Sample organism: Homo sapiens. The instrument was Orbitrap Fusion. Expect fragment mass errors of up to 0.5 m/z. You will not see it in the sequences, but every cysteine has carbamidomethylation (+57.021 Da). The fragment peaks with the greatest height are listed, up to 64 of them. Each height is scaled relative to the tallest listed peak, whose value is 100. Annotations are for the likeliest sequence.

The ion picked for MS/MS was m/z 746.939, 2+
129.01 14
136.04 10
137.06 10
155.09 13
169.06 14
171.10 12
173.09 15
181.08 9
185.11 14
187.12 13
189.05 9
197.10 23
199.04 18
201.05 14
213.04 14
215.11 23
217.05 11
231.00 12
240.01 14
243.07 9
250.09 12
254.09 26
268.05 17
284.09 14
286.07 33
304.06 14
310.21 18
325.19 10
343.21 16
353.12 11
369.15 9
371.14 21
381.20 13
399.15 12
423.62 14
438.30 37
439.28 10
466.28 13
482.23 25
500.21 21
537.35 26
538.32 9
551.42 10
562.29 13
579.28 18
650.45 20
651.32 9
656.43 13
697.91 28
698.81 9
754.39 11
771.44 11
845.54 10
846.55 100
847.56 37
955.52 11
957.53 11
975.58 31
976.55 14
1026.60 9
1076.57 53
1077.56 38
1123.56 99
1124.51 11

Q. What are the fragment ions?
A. 155.09 -> y1 +K(+8), 268.05 -> y2 +L, 381.20 -> y3 +L, 438.30 -> y4 +G, 537.35 -> y5 +V, 650.45 -> y6 +I, 846.55 -> y8 +PV, 975.58 -> y9 +E, 1076.57 -> y10 +T, 217.05 -> b2 +ES, 304.06 -> b3 +S, 250.09 -> y2-H2O, 199.04 -> b2-H2O, 286.07 -> b3-H2O, 399.15 -> b4-H2O, 500.21 -> b5-H2O, 189.05 -> a2, 439.28 -> y4 iso1, 538.32 -> y5 iso1, 651.32 -> y6 iso1, 847.56 -> y8 iso1, 976.55 -> y9 iso1, 1077.56 -> y10 iso1

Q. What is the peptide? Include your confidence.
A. ESSLTEPVIVGLLK(+8)
ID confidence: almost certain